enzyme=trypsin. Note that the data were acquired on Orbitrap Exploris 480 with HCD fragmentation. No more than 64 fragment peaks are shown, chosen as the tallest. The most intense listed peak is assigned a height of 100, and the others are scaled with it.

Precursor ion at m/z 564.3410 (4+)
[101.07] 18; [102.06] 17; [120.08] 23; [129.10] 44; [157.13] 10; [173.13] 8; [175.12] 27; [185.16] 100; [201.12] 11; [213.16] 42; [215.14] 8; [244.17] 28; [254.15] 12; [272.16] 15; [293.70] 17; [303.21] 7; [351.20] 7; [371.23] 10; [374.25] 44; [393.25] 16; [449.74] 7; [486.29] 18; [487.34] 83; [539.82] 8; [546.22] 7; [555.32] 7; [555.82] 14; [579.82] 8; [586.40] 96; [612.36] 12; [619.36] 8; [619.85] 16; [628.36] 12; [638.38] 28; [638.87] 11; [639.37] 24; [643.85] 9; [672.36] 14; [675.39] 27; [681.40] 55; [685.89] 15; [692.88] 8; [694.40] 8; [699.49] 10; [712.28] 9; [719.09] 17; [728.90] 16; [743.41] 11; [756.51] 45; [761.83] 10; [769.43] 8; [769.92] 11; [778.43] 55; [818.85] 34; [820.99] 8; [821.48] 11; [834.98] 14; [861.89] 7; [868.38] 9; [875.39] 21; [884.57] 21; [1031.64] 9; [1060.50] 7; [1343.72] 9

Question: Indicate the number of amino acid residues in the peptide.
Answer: Peptide length = 20 residues.

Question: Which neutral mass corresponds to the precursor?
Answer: Using (m/z − 1.00728) × 4, the mass is 2253.335 Da.

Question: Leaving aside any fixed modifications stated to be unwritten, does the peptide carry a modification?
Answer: Modifications to report: none.

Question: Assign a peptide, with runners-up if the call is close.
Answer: VIEGGKERIQIFQGIVIAKR
Probability: 99%

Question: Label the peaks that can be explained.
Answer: y1 at 175.12, y2 at 303.21, y3 at 374.25, y4 at 487.34, y4²⁺ at 244.17, y5 at 586.40, y5²⁺ at 293.70, y6 at 699.49, y7 at 756.51, y8 at 884.57, y9 at 1031.64, y17³⁺ at 638.38, y18³⁺ at 681.40, y19³⁺ at 719.09, b2 at 213.16, b10²⁺ at 555.82, b11²⁺ at 612.36, b12²⁺ at 685.89, b14²⁺ at 778.43, b15²⁺ at 834.98, b14-H2O²⁺ at 769.43, b14-NH3²⁺ at 769.92, a2 at 185.16, imm Q at 101.07, imm E at 102.06, imm F at 120.08

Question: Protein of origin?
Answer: Large ribosomal subunit protein bL19 (rplS, B2UM93), residues 31 to 50.